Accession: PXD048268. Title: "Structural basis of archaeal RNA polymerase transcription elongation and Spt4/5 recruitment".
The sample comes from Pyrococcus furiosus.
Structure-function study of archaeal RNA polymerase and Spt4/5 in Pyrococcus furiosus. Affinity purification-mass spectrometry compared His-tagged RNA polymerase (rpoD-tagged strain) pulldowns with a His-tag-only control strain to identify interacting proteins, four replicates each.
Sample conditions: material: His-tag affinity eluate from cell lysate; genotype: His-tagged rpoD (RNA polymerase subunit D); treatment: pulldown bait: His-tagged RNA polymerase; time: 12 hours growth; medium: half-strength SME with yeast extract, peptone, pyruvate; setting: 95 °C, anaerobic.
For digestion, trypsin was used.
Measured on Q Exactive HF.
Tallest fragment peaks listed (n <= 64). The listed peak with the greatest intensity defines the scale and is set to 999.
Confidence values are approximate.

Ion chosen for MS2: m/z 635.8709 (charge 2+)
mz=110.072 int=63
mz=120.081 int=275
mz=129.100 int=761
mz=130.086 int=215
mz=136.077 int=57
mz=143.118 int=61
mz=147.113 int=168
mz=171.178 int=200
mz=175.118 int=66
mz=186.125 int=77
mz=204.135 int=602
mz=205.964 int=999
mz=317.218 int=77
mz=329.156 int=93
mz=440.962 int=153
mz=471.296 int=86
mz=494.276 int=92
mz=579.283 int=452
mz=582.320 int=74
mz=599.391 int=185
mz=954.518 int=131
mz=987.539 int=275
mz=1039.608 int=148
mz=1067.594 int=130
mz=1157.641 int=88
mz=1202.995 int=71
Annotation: 147.113 (y1), 204.135 (y2), 317.218 (y3), 471.296 (y5), 987.539 (y9), 494.276 (y9++), 1157.641 (y11), 954.518 (b9), 1067.594 (b10), 130.086 (y1-NH3), 186.125 (y2-H2O), 582.320 (y6-NH3), 143.118 (a2), 1039.608 (a10)
Ranked matches: {"IGLTMRQPGLGK": "99%"}
Chemical formula: C55H99N17O15S | Theoretical neutral mass: 1269.7227 Da | Error: +3.6 ppm | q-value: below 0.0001 | Protein match: DNA-directed RNA polymerase subunit Rpo7 (rpo7, Q8U439) | Residues: 161-172 | Protein's organism: Pyrococcus furiosus